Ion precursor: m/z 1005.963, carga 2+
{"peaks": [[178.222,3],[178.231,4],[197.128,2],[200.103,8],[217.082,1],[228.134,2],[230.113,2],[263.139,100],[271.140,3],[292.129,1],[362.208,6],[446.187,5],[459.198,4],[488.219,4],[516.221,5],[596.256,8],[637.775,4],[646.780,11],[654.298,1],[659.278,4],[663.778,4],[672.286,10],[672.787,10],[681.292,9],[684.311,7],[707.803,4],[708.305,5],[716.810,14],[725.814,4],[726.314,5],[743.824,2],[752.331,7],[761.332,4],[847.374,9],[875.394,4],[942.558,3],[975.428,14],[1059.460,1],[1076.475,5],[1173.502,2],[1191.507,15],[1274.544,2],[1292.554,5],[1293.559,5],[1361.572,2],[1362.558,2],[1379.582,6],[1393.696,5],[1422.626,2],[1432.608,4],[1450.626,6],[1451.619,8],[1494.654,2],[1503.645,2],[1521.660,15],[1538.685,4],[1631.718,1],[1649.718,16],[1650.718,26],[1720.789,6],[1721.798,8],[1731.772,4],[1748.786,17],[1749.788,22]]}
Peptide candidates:
  TGYHGPAYQTDTSAAQVPF - 99%
Modified residues: none; Molecular formula: C90H127N23O30; Calculated mass: 2009.9119 Da; Explained intensity: 87%; Cleavages seen: 13 of 18; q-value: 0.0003; From protein: Scm-like with four MBT domains protein 2 (Sfmbt2, Q5DTW2); Taxon: Mus musculus; Stretches of unproven order: T1-H4, P6-A7, P18-F19
Annotation:
* 197.13 = int. VP
* 200.10 = int. AQ
* 217.08 = int. TD
* 228.13 = int. QV
* 230.11 = int. QT
* 263.14 = y2
* 271.14 = int. AAQ
* 292.13 = int. YQ
* 362.21 = y3
* 446.19 = int. QTDT
* 459.20 = b4
* 488.22 = b9++
* 516.22 = b5
* 596.26 = b11++
* 637.78 = b12-H2O++
* 646.78 = b12++
* 681.29 = b13-H2O++
* 684.31 = b7
* 716.81 = b14-H2O++
* 725.81 = b14++
* 726.31 = b14++ isotope
* 752.33 = b15-H2O++
* 761.33 = b15++
* 847.37 = b8
* 975.43 = b9
* 1059.46 = b10-NH3
* 1076.48 = b10
* 1173.50 = b11-H2O
* 1191.51 = b11
* 1274.54 = b12-H2O
* 1292.55 = b12
* 1293.56 = b12 isotope
* 1361.57 = b13-H2O
* 1362.56 = b13-NH3
* 1379.58 = b13
* 1422.63 = a14
* 1432.61 = b14-H2O
* 1450.63 = b14
* 1451.62 = b14 isotope
* 1503.65 = b15-H2O
* 1521.66 = b15
* 1631.72 = b16-H2O
* 1649.72 = b16
* 1650.72 = b16 isotope
* 1720.79 = a17
* 1721.80 = a17 isotope
* 1731.77 = b17-NH3
* 1748.79 = b17
* 1749.79 = b17 isotope

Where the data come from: The sample material stems from Mus musculus. The study asks how Fgf/Erk signalling inhibition in mouse trophoblast stem cells turns the repressor Erf into a partner of the NCoR1/2 co-repressor complex to drive differentiation. Flag-tagged Erf or Tbl1x was pulled down from nuclear extracts of PD0325901-treated cells and interactors were identified by mass spectrometry. These two runs are Tbl1x-3xFlag pull-downs after PD treatment. Anti-FLAG M2 co-immunoprecipitation from nuclear extracts of Tbl1x-3xFlag trophoblast stem cells; on-bead trypsin/LysC digestion; nano RSLC coupled to Orbitrap Fusion Lumos or Q Exactive HF. Sample conditions: strain: TSGFP trophoblast stem cell line; material: trophoblast stem cells; genotype: Tbl1x-3xFlag overexpression; treatment: PD0325901; dose: 3 µM; extract: anti-FLAG co-immunoprecipitation of nuclear extract, on-bead digest; method: Orbitrap Fusion Lumos. Proteolysis was carried out with trypsin. Fragmentation | HCD.